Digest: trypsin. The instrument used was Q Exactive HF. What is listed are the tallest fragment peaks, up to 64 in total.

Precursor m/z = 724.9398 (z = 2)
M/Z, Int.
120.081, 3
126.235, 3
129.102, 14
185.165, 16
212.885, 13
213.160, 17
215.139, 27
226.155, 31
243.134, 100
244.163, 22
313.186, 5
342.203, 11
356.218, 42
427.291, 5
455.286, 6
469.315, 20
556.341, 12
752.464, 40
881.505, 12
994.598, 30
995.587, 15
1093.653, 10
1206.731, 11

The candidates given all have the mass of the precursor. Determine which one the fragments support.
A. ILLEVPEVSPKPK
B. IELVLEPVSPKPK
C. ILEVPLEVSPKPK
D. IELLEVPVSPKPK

B, sequence IELVLEPVSPKPK. Matched ions (b and y): 4 for A, 11 for B, 7 for C and 8 for D.

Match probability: 99%
Labelled peaks: 129.102 y1-H2O, 185.165 internal LV-CO, 213.160 internal LV, 215.139 a2, 226.155 y2-H2O, 243.134 b2, 244.163 y2, 313.186 internal SPK, 342.203 internal ELV, 356.218 b3, 427.291 a4, 455.286 b4, 469.315 y4, 556.341 y5, 752.464 y7, 881.505 y8, 994.598 y9, 1093.653 y10, 1206.731 y11